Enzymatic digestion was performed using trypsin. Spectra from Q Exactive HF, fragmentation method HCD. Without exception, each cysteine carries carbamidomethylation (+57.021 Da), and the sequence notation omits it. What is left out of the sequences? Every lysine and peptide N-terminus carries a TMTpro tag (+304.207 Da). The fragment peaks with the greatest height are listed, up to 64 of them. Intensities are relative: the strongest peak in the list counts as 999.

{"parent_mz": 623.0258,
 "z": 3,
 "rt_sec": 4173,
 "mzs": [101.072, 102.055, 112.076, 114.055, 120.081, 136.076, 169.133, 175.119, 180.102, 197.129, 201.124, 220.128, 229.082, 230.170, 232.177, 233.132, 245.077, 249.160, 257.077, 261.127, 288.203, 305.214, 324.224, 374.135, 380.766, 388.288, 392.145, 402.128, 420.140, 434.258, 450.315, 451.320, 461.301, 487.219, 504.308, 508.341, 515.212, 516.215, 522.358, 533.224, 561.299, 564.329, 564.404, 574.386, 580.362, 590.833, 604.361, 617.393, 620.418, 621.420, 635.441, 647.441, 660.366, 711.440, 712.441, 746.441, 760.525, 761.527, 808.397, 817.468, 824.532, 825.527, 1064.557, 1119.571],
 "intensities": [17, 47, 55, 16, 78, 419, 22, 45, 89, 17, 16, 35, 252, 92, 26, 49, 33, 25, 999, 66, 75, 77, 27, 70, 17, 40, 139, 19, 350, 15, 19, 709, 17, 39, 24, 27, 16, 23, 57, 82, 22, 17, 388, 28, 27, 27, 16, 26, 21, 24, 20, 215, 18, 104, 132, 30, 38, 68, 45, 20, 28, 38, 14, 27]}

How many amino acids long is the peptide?
A total of 11 residues.

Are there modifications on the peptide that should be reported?
No, nothing to report.

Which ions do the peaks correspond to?
451.320,y1
522.358,y2
635.441,y3
504.308,b2
617.393,b3
746.441,b4
101.072,immonium Q
102.055,immonium E
305.214,intact tag

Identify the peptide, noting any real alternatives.
AQLEEDELLAK (98%)

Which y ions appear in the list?
y1, y2 and y3.